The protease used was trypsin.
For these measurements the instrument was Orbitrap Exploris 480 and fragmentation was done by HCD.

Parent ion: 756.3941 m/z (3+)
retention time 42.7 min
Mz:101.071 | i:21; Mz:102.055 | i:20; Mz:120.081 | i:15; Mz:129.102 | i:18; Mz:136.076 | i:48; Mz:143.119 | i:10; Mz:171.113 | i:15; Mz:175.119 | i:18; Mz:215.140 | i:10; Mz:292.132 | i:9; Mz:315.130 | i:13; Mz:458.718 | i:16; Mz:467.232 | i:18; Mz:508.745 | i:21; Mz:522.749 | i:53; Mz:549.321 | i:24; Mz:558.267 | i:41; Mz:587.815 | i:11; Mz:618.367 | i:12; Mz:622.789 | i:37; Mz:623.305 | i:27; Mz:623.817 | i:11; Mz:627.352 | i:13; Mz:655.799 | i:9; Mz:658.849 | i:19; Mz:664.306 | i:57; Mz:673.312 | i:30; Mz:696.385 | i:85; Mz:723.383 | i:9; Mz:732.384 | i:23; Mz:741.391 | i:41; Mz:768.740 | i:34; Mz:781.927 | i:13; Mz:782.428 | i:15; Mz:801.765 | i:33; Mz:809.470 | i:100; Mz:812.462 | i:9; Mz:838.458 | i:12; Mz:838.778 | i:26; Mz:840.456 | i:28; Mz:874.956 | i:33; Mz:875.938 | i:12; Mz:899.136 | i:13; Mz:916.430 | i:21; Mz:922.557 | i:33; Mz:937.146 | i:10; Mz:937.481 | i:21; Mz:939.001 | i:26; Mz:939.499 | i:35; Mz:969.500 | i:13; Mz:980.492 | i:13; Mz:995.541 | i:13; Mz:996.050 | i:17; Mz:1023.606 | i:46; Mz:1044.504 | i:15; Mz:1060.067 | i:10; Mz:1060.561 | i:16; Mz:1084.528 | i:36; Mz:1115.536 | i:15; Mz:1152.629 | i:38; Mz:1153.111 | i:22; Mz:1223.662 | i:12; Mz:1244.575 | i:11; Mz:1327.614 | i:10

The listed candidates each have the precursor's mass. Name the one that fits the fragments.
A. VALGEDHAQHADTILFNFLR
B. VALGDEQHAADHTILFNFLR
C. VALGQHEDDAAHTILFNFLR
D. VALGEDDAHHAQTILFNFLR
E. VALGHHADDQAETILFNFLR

Candidate E. Match counts for b and y ions: 11 for A, 11 for B, 11 for C, 11 for D and 18 for E.

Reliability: secure, 99%
Marked peaks:
- y6, 809.470
- y5, 696.385
- b13-H2O²⁺, 664.306
- b10²⁺, 522.749
- y8, 1023.606
- b11²⁺, 558.267
- y9, 1152.629
- b12²⁺, 622.789
- y7, 922.557
- b13²⁺, 673.312
- y4, 549.321
- immonium Q, 101.071
- b9, 916.430
- immonium E, 102.055
- y1, 175.119
- b9²⁺, 458.718
- b11, 1115.536
- b10, 1044.504
- b2, 171.113
- immonium F, 120.081
- int DQA, 315.130
- y10, 1223.662
- b12, 1244.575
- int TI, 215.140
- a2, 143.119
- b13-H2O, 1327.614